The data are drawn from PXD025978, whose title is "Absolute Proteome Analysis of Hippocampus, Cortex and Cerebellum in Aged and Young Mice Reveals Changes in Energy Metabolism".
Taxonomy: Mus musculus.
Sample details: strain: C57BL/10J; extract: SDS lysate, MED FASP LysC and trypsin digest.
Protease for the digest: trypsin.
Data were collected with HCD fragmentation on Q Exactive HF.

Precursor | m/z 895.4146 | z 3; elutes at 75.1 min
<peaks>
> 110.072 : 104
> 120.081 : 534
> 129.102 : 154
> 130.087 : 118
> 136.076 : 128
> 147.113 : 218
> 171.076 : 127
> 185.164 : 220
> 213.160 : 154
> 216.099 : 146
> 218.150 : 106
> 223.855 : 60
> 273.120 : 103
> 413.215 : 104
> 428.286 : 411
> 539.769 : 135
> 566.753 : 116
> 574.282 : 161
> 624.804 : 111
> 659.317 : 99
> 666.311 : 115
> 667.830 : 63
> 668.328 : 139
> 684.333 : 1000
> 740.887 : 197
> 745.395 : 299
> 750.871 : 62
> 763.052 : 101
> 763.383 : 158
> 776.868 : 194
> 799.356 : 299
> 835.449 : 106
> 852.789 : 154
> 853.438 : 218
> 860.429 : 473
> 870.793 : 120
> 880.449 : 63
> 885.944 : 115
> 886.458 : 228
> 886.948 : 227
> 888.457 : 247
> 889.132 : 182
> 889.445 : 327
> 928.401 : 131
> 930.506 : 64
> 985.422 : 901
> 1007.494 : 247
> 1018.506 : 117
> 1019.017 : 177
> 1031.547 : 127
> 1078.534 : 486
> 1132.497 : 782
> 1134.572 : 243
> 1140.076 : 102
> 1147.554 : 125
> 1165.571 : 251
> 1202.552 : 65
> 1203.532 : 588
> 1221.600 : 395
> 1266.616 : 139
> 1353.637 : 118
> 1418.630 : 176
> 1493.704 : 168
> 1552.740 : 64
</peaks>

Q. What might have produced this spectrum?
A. FNRDLVDFASTSQAFGEDPSSHEK
Confidence: 0.99
Next best: none

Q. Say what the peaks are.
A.
ion	m/z
y1 +K	147.113
y3 +HE	413.215
y6 +PSS	684.333
y7 +D	799.356
y8 +E	928.401
y9 +G	985.422
y10 +F	1132.497
y10^2	566.753
y11 +A	1203.532
y13 +SQ	1418.630
b6	745.395
b7 +D	860.429
b8 +F	1007.494
b9 +A	1078.534
b9^2	539.769
b10 +S	1165.571
b11 +T	1266.616
b12 +S	1353.637
b14 +QA	1552.740
b14^2	776.868
y1-18	129.102
y1-17	130.087
b10-18	1147.554
b10-18^2	574.282
b11-18^2	624.804
b12-18^2	668.328
LV-28 internal	185.164
LV internal	213.160
SQ internal	216.099
immonium H	110.072
immonium F	120.081

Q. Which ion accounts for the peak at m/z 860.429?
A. The ion at m/z 860.429 is b7, corresponding to the first 7 residues (FNRDLVD), charge 1+.

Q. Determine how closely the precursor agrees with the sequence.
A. By calculation the m/z is 895.4123, which means an error of +2.6 ppm.

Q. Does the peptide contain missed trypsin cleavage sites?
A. Missed sites: 1, after R3.

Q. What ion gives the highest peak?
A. The ion observed at m/z 684.333 is y6. It represents the last 6 residues (PSSHEK), charge 1+.